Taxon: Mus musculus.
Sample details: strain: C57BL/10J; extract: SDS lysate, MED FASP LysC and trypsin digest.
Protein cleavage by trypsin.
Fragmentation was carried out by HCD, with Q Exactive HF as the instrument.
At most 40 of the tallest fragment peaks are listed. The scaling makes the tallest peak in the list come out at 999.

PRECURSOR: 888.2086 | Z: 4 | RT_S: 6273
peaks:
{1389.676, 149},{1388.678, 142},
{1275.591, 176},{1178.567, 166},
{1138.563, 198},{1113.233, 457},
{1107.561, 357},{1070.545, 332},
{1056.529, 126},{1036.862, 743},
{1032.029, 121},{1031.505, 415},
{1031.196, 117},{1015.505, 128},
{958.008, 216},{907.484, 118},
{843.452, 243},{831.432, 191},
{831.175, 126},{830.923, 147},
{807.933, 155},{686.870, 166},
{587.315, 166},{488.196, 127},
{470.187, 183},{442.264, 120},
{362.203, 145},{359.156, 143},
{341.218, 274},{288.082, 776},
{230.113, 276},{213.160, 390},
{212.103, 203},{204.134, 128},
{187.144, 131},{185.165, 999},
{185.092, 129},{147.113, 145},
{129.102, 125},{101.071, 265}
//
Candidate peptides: {"LVQTPLTDRCYLTMTQALEARLGGSPFGPAGTGK": 0.90}
Monoisotopic mass: 3548.8120 Da
Error: -1.9 ppm
Intensity explained: 62%
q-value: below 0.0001
Taxon: Mus musculus
Observed mass: 3548.805 Da
Residues the ladder does not order: L1-V2, P5-M14, L18-E19, A20-S25, P26-F27, G28-A30, G31-T32
Assignments:
* 185.165 = a2
* 1036.862 = y30+++
* 1113.233 = y32+++
* 213.160 = b2
* 1070.545 = y31+++
* 230.113 = int(QT)
* 341.218 = b3
* 101.071 = imm. Q
* 843.452 = y18++
* 958.008 = y20++
* 212.103 = int(QT-H2O)
* 831.432 = y9
* 587.315 = y7
* 686.870 = y15++
* 807.933 = y17++
* 147.113 = y1
* 362.203 = y4
* 185.092 = int(SP)
* 204.134 = y2
* 129.102 = y1-H2O
* 442.264 = b4
* 907.484 = y19++